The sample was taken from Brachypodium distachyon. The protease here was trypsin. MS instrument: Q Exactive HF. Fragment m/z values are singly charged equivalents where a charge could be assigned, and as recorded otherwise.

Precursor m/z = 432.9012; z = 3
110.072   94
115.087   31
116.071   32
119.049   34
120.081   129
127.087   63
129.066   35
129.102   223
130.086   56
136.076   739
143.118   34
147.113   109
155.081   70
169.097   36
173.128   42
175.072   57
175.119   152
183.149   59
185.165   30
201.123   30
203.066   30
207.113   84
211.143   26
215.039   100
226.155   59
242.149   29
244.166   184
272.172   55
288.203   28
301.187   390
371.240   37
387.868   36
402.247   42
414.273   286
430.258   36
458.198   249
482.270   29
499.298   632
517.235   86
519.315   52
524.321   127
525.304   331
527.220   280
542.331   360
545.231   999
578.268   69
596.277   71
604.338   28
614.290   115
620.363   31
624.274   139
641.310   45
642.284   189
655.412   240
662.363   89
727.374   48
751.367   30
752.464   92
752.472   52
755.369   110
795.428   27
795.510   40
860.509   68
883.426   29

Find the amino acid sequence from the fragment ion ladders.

Taking the precursor at m/z 432.9012 with its charge of 3+, we get a neutral mass of 1295.682 Da.

y series from the C-terminal end, starting value H2O + H+ (19.018):
y1 147.113: +128.095 = K
y2 244.166: +97.053 = P
y3 301.187: +57.021 = G
y4 414.273: +113.086 = L/I
y5 542.331: +128.058 = Q
y6 655.412: +113.081 = L/I
y7 752.464: +97.052 = P
Beyond the last y ion, up to the whole peptide (MH+): 544.23 = a gap (residues unknown)

b fragments, read from the N-terminus, starting with one proton (1.007):
b? 458.198: +457.191 = a gap (residues unknown)
b? 545.231: +87.033 = S
b? 642.284: +97.053 = P
b? 755.369: +113.085 = L/I
b? 883.426: +128.057 = Q

Reading, N- to C-terminus: [gap 457.191]SPLQLGPK (unresolved stretches are given as masses). Read L as L or I.

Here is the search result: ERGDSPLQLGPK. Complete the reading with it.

ERGD accounts for the 457.191 gap (calc. 457.192).
Peptide mass: 1295.683 Da (calculated).

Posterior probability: 99%
Assignments:
127.087	internal-GP-CO
129.102	y1-H2O+
130.086	y1-NH3+
147.113	y1+
155.081	internal-GP
175.072	internal-DS-CO
183.149	internal-PL-CO
203.066	internal-DS
211.143	internal-PL
226.155	y2-H2O+
242.149	internal-LQ
244.166	y2+
301.187	y3+
414.273	y4+
458.198	b4+
517.235	a5+
525.304	y5-NH3+
527.220	b5-H2O+
542.331	y5+
545.231	b5+
614.290	a6+
624.274	b6-H2O+
642.284	b6+
655.412	y6+
727.374	a7+
752.464	y7+
755.369	b7+
883.426	b8+